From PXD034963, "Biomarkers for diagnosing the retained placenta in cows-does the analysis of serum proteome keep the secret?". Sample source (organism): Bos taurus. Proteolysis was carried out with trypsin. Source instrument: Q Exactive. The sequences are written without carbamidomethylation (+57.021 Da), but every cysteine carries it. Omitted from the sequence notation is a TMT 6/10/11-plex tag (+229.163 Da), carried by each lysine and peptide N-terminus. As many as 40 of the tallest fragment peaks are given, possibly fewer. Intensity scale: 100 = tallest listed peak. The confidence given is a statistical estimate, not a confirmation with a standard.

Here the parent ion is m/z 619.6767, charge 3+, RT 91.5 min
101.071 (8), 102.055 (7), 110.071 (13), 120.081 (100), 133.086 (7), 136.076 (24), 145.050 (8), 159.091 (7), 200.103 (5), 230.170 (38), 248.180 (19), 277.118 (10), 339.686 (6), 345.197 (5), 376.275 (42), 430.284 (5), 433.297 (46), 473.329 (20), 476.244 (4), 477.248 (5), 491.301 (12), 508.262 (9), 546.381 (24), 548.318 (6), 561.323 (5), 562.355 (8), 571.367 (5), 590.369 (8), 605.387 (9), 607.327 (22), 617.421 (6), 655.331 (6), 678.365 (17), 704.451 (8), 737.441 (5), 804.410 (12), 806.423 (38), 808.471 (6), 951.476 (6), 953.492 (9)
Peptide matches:
1) DYVAQFEASALGK: 0.99
Theoretical neutral mass: 1856.0086 Da
Mass error: -0.2 ppm
Explained intensity: 70%
Bond coverage: 11 of 12
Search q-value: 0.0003
Source protein: Apolipoprotein A-I (APOA1, P15497)
Protein positions: 51-63
Species: Bos taurus
Peaks accounted for:
  376.275 y1 +K
  433.297 y2 +G
  546.381 y3 +L
  617.421 y4 +A
  704.451 y5 +S
  345.197 b1 +D
  508.262 b2 +Y
  607.327 b3 +V
  678.365 b4 +A
  806.423 b5 +Q
  953.492 b6 +F
  200.103 AQ internal
  277.118 FE internal
  101.071 imm. Q
  102.055 imm. E
  120.081 imm. F
  136.076 imm. Y
  230.170 tag ion